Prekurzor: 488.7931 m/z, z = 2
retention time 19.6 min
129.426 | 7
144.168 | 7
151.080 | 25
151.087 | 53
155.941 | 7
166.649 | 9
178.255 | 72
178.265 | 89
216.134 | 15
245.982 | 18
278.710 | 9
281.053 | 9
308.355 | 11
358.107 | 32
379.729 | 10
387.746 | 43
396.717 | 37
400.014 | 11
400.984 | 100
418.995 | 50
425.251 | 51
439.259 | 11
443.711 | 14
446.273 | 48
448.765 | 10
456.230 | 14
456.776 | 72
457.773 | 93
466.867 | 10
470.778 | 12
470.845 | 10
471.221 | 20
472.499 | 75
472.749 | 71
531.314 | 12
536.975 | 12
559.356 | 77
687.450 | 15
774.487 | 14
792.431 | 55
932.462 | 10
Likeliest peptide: TTSKIARTV
Est. probability: 0.99
Formula: C41H77N13O14
Precursor mass error: +0.4 ppm
Intensity explained: 17%
Cleavages seen: 5 of 8
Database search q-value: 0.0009
Source protein: Phospholipase DDHD1 (DDHD1, Q8NEL9)
Species: Homo sapiens
Neutral mass: 975.572 Da
Stretches of unproven order: A6-R7, T8-V9
Peak annotations: y4 = 446.27; y5 = 559.36; y6 = 687.45; y7 = 774.49; y7²⁺ = 387.75; b5 = 531.31; b7²⁺ = 379.73

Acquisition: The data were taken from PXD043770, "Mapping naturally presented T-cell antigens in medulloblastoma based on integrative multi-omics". The sample is from Homo sapiens. Experimental condition: material: brain tumor tissue; clinical group: medulloblastoma; extract: HLA class I immunoprecipitation (W6/32). Enzyme: none (no digestion step). MS instrument: Orbitrap Fusion Lumos | fragmentation: CID.